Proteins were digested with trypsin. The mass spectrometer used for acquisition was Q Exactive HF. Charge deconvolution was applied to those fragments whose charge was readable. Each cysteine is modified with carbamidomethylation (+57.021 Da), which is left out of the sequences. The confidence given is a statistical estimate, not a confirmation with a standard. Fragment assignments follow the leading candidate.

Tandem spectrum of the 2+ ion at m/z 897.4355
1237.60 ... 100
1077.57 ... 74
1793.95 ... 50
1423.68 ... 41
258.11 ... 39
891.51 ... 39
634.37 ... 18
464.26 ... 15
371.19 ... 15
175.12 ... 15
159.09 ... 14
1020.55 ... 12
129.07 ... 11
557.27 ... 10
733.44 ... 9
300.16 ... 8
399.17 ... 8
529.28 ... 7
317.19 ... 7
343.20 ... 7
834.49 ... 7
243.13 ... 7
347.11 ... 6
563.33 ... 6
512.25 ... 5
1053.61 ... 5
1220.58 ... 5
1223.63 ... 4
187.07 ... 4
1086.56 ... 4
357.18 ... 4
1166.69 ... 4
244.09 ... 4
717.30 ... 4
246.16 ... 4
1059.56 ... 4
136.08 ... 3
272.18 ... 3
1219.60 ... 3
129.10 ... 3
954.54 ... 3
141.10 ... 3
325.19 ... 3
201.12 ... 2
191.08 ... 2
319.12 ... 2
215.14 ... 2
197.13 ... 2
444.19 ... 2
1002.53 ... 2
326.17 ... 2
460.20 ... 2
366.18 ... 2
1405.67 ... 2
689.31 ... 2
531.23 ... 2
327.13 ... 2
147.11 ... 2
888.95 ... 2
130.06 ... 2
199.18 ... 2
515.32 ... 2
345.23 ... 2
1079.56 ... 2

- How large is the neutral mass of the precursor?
  1792.856 Da; that is (m/z − 1.00728) times 2.

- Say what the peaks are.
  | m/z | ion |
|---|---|
| 175.12 | y1 |
| 246.16 | y2 |
| 317.19 | y3 |
| 464.26 | y4 |
| 563.33 | y5 |
| 634.37 | y6 |
| 733.44 | y7 |
| 834.49 | y8 |
| 891.51 | y9 |
| 1020.55 | y10 |
| 1077.57 | y11 |
| 1237.60 | y12 |
| 1423.68 | y13 |
| 129.07 | b2 |
| 258.11 | b3 |
| 371.19 | b4 |
| 557.27 | b5 |
| 717.30 | b6 |
| 1002.53 | y10-H2O |
| 1059.56 | y11-H2O |
| 1219.60 | y12-H2O |
| 1220.58 | y12-NH3 |
| 1405.67 | y13-H2O |
| 343.20 | a4 |
| 529.28 | a5 |
| 689.31 | a6 |
| 187.07 | int GE |
| 201.12 | int TV |
| 215.14 | int EL-CO |
| 243.13 | int EL |
| 244.09 | int GEG |
| 460.20 | int LWC |
| 159.09 | imm(W) |

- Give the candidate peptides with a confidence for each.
  AGELWCGEGTVAVFAAR (confidence 99%)

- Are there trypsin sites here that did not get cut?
  No.

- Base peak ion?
  The peak at m/z 1237.60 is the ion y12, which here means the last 12 residues (CGEGTVAVFAAR), charge 1+.